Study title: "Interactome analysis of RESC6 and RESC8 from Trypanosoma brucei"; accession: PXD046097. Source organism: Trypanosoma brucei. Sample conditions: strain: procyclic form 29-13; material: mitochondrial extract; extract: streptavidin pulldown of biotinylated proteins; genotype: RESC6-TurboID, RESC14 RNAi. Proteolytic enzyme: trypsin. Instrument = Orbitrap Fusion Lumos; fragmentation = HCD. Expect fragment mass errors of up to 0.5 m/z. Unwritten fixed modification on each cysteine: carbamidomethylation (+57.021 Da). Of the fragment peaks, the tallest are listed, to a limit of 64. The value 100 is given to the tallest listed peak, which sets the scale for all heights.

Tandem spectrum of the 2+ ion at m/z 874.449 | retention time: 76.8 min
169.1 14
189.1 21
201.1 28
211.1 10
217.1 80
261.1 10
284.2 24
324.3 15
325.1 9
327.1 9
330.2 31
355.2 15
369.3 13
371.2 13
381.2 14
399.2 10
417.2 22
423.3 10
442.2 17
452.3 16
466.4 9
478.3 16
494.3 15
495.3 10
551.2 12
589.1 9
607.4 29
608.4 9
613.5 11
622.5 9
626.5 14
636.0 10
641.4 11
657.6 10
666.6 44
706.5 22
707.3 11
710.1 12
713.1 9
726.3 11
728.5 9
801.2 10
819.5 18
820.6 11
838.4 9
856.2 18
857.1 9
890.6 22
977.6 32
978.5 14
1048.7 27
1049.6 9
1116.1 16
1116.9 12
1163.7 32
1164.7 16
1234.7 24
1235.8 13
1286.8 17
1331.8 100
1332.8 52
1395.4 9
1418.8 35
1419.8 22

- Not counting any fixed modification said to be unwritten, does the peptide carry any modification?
  The answer is no.

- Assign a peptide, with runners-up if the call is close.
  1) SEISPADASALVESLMK	confident

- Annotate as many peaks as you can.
  478.3: y4
607.4: y5
706.5: y6
819.5: y7
890.6: y8
977.6: y9
1048.7: y10
1163.7: y11
1234.7: y12
1331.8: y13
666.6: y13 2+
1418.8: y14
710.1: y14 2+
217.1: b2
330.2: b3
417.2: b4
261.1: y2-NH3
399.2: b4-H2O
189.1: a2
608.4: y5 iso1
707.3: y6 iso1
820.6: y7 iso1
978.5: y9 iso1
1049.6: y10 iso1
1164.7: y11 iso1
1235.8: y12 iso1
1332.8: y13 iso1
1419.8: y14 iso1

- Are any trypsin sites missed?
  None were missed.

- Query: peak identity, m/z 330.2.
  At m/z 330.2 the ion is b3, which denotes the first 3 residues (SEI), charge 1+.